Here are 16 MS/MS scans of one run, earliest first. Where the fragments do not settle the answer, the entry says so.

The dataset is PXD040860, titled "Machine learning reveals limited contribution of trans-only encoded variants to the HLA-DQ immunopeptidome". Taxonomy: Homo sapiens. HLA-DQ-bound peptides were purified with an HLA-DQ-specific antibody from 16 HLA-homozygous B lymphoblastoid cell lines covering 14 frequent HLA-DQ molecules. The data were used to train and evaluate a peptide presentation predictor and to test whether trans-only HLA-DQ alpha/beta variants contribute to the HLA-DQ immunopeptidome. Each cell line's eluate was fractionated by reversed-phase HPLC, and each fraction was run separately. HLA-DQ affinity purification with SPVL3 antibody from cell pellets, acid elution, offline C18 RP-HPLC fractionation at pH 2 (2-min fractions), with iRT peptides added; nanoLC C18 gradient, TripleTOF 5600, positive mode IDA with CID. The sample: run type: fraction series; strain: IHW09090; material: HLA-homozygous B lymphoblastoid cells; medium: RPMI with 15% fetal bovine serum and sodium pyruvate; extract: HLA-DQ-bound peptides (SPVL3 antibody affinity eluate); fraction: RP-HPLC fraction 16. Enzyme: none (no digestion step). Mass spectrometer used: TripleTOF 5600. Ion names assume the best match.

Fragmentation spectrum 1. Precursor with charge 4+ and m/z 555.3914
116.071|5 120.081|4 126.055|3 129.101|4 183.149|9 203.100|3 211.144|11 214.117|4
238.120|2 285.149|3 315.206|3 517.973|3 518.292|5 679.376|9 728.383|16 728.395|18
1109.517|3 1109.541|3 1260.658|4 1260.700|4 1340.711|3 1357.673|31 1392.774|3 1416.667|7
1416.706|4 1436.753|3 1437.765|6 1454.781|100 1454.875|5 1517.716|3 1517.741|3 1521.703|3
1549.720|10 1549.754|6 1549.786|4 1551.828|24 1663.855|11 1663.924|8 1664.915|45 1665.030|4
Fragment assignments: no assignments
Candidate sequences: unknown

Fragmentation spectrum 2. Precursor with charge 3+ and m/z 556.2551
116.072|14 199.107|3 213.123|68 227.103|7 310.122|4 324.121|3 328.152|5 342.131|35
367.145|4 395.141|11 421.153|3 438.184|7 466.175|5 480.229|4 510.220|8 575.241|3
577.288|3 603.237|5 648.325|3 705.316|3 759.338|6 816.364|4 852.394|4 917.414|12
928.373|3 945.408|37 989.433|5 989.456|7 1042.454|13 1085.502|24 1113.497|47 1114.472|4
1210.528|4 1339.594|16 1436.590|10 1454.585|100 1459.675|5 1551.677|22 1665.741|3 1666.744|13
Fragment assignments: 213.123 -> y2 | 1551.677 -> b15 | 116.072 -> y1 | 1666.744 -> precursor | 1210.528 -> b12 | 928.373 -> b9
Candidate sequences:
#1 LHATTCDGEPQGMLPP - 35%

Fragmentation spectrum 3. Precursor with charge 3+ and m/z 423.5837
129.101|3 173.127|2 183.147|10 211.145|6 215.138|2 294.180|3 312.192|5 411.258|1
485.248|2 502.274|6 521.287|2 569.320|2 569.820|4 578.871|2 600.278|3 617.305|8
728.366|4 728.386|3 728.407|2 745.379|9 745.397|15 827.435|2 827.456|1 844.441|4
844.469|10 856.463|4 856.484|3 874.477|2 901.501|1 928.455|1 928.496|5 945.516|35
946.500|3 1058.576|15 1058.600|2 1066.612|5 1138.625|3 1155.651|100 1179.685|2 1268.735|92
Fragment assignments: 1155.651 -> y11 | 1268.735 -> precursor | 945.516 -> y9 | 745.397 -> y7 | 183.147 -> a2 | 844.469 -> y8 | 617.305 -> y6 | 211.145 -> b2 | 502.274 -> y5 | 312.192 -> int(PIT) | 928.496 -> y9-NH3 | 728.366 -> y7-NH3 | 569.820 -> y11-NH3++ | 1138.625 -> y11-NH3 | 600.278 -> y6-NH3 | 294.180 -> int(PIT-H2O) | 827.435 -> y8-NH3 | 1058.600 -> y10 | 569.320 -> y11-H2O++ | 1179.685 -> b11 | 521.287 -> y10-NH3++ | 485.248 -> y5-NH3 | 215.138 -> int(IT)
Candidate sequences:
#1 IPITVKDRAGQA - 99%

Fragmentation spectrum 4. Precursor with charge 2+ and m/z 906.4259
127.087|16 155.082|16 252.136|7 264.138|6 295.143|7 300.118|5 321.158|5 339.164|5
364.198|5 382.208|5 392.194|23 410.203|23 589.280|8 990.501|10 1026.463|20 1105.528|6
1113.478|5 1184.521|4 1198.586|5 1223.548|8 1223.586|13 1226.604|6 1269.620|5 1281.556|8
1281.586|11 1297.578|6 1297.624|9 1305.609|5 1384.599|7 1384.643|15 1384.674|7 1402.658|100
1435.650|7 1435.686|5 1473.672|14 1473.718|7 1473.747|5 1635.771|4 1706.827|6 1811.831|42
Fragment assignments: 1402.658 -> y14 | 392.194 -> b5-H2O | 410.203 -> b5 | 155.082 -> b2 | 127.087 -> a2 | 1384.643 -> y14-H2O | 1473.672 -> y15 | 990.501 -> y10 | 1223.548 -> b13 | 589.280 -> y6 | 1435.650 -> b15 | 252.136 -> b3 | 1706.827 -> b18 | 1105.528 -> y11 | 382.208 -> a5 | 321.158 -> b4-H2O | 300.118 -> int(PDS) | 339.164 -> b4 | 1305.609 -> y13 | 1635.771 -> b17
Candidate sequences:
#1 GPPSAPAEDRSGTPDSIAS - 99%

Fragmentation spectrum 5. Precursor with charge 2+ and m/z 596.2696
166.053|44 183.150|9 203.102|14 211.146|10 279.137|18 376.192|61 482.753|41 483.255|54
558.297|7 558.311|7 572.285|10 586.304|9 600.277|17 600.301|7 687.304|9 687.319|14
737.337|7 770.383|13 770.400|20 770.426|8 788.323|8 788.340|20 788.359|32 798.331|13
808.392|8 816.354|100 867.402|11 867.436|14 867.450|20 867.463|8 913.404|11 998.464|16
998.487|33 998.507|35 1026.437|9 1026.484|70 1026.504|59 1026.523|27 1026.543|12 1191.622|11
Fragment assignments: 816.354 -> b8 | 1026.484 -> b10 | 376.192 -> y3 | 166.053 -> y1 | 998.487 -> a10 | 788.359 -> a8 | 279.137 -> y2 | 600.277 -> b6 | 798.331 -> b8-H2O | 913.404 -> b9 | 687.304 -> b7
Candidate sequences:
#1 DDGRGVSEPLM[Oxidation] - 95%

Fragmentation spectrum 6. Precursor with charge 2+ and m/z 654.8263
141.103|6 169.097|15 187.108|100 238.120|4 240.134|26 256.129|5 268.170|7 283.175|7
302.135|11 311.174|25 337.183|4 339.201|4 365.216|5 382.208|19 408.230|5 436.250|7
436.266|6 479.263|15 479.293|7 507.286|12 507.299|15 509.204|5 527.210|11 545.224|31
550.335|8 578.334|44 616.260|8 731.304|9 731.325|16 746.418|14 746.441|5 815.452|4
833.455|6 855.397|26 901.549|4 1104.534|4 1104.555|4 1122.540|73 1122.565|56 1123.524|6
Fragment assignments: 187.108 -> y2 | 1122.540 -> b13 | 578.334 -> b7 | 545.224 -> y6-H2O | 855.397 -> y10-H2O | 240.134 -> int(PAA) | 311.174 -> int(PAAA) | 731.325 -> y8 | 507.299 -> b6 | 169.097 -> b2 | 479.263 -> int(PAAAPA) | 746.418 -> b9 | 302.135 -> y3 | 550.335 -> a7 | 616.260 -> y7-H2O | 436.250 -> b5 | 268.170 -> b3 | 141.103 -> a2 | 833.455 -> b10 | 256.129 -> int(PAS) | 365.216 -> b4 | 1104.534 -> b13-H2O | 815.452 -> b10-H2O | 339.201 -> int(VPAA) | 238.120 -> int(PAS-H2O)
Candidate sequences:
#1 APVPAAAPASSSDPA - 99%

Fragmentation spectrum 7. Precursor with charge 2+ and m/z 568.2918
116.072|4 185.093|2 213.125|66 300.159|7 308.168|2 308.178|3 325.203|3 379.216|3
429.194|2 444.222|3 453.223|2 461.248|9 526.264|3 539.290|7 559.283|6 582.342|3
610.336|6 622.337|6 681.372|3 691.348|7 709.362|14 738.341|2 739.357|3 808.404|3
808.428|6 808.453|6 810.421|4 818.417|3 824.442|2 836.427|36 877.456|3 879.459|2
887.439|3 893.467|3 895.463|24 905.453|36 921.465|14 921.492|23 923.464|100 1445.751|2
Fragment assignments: 923.464 -> b9 | 213.125 -> y2 | 905.453 -> b9-H2O | 836.427 -> b8 | 921.492 -> y9 | 461.248 -> y9++ | 539.290 -> b5 | 300.159 -> y3 | 622.337 -> int(PARAPE) | 610.336 -> b6 | 559.283 -> precursor-H2O++ | 116.072 -> y1 | 818.417 -> b8-H2O | 582.342 -> a6 | 325.203 -> int(PAR) | 526.264 -> y5 | 824.442 -> y8 | 185.093 -> int(SP) | 429.194 -> y4 | 453.223 -> b9-H2O++
Candidate sequences:
#1 [Acetyl]-ATPARAPESPP - 99%

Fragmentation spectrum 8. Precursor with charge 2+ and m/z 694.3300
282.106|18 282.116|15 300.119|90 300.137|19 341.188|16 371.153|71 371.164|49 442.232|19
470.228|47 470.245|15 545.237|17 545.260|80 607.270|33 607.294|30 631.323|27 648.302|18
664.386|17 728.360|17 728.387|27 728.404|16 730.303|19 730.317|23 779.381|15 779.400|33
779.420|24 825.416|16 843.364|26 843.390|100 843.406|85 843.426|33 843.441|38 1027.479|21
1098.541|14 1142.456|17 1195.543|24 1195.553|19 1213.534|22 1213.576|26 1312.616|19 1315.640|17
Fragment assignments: 300.119 -> int(PSD) | 843.406 -> b8 | 545.260 -> y6 | 371.153 -> int(PSDA) | 607.270 -> b12++ | 779.400 -> b8-CH4SO | 1195.543 -> b12-H2O | 730.317 -> b7 | 1213.534 -> b12 | 1027.479 -> b10 | 1312.616 -> b13 | 282.106 -> int(PSD-H2O) | 648.302 -> b13-NH3++ | 341.188 -> b3
Candidate sequences:
#1 DPKM[Oxidation]NGALPSDAVG - 90%

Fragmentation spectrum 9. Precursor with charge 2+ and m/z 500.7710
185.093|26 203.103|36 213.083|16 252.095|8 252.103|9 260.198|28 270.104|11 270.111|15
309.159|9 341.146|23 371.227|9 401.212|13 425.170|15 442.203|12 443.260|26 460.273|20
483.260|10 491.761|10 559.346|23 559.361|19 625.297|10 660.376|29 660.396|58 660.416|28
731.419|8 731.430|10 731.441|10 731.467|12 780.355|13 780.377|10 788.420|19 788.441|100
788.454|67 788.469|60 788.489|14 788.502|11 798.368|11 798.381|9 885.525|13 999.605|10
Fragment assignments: 788.454 -> y8 | 660.396 -> y6 | 260.198 -> y2 | 185.093 -> a2 | 443.260 -> y9++ | 559.346 -> y5 | 341.146 -> b4 | 460.273 -> y4 | 270.111 -> b3 | 731.430 -> y7 | 491.761 -> precursor-H2O++ | 371.227 -> y3-H2O | 252.095 -> b3-H2O
Candidate sequences:
#1 DPGATVAEIK - 99%

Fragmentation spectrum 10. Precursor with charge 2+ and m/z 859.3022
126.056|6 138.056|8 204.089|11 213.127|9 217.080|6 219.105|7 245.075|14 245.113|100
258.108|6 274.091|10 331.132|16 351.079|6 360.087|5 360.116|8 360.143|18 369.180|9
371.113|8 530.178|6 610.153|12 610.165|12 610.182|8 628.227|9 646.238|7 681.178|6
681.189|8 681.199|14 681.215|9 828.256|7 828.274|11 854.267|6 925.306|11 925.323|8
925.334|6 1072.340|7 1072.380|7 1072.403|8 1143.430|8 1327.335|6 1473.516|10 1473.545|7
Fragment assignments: no assignments
Candidate sequences: unknown

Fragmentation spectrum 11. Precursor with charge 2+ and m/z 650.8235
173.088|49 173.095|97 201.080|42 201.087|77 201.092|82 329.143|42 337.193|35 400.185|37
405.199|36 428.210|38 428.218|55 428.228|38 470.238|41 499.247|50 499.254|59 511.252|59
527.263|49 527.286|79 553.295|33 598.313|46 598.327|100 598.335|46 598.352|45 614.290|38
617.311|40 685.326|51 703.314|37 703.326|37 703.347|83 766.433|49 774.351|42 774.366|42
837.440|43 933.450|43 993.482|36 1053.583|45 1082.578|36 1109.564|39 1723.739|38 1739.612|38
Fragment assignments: 527.286 -> b6 | 201.087 -> y2-H2O | 685.326 -> y8-H2O | 598.313 -> b7 | 837.440 -> b10 | 774.366 -> y9 | 329.143 -> int(GAEA) | 428.210 -> b5 | 703.326 -> y8 | 993.482 -> b12-H2O
Candidate sequences:
#1 VGAEAVAPAASSAEA - 90%

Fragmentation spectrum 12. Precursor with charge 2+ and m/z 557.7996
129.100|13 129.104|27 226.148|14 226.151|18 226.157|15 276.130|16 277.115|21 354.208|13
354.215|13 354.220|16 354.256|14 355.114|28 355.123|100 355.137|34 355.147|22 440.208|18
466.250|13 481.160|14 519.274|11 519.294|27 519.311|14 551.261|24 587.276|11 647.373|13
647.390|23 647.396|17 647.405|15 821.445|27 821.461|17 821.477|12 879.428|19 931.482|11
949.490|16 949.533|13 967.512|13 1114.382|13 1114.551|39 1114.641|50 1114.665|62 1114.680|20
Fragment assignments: 355.123 -> b3 | 519.294 -> y4 | 821.445 -> b7 | 647.390 -> y5 | 277.115 -> y2-NH3 | 466.250 -> b8-H2O++ | 354.215 -> int(PKQ) | 931.482 -> b8-H2O
Candidate sequences:
#1 [Gln->pyro-Glu]-QENLKPKQF - 75%

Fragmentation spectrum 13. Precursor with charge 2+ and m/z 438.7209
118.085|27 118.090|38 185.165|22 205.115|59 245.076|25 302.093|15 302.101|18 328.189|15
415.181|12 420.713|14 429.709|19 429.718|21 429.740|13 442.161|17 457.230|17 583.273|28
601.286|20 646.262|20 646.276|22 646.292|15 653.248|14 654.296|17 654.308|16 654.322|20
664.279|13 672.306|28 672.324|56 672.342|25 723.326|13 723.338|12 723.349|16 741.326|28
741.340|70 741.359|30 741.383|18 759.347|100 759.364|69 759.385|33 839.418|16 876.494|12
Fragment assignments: 759.347 -> b8 | 741.340 -> b8-H2O | 205.115 -> y2 | 672.324 -> b7 | 583.273 -> b6-H2O | 118.085 -> y1 | 245.076 -> int(DE) | 185.165 -> a2 | 429.718 -> precursor-H2O++ | 601.286 -> b6 | 646.262 -> y7-H2O | 302.101 -> int(DEG) | 457.230 -> b4 | 654.308 -> b7-H2O | 328.189 -> b3 | 664.279 -> y7 | 415.181 -> int(LDEG)
Candidate sequences:
#1 VLDEGSASV - 90%

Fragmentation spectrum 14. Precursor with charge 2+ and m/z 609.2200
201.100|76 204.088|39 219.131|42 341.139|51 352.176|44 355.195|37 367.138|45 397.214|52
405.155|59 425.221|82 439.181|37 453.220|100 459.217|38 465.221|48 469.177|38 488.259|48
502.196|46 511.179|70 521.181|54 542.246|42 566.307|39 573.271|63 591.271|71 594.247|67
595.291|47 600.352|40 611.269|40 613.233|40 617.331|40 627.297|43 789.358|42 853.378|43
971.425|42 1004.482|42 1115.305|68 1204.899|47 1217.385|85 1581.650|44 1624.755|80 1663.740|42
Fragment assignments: no assignments
Candidate sequences: none found

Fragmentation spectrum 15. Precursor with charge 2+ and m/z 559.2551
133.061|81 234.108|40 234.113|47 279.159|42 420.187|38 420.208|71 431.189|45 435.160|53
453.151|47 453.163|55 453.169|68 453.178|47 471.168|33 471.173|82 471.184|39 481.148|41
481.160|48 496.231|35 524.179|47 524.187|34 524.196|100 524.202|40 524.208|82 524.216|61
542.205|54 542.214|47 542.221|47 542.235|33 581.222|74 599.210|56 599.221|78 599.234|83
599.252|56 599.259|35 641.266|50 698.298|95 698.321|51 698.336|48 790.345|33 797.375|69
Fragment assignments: 524.196 -> b5-H2O | 698.298 -> b7 | 599.234 -> b6 | 471.173 -> b4 | 133.061 -> y1 | 581.222 -> b6-H2O | 420.208 -> y4 | 797.375 -> b8 | 453.163 -> b4-H2O | 542.205 -> b5 | 234.108 -> y2
Candidate sequences:
#1 [Gln->pyro-Glu]-QEETAGVVSTN - 95%

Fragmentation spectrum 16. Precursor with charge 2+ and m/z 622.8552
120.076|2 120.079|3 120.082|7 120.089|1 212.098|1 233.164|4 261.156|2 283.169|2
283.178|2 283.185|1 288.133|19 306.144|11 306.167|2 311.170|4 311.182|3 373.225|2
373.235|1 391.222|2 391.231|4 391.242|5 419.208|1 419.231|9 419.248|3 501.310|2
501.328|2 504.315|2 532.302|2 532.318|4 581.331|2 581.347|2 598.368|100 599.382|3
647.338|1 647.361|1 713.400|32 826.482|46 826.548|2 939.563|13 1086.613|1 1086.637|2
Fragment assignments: no assignments
Candidate sequences: not identified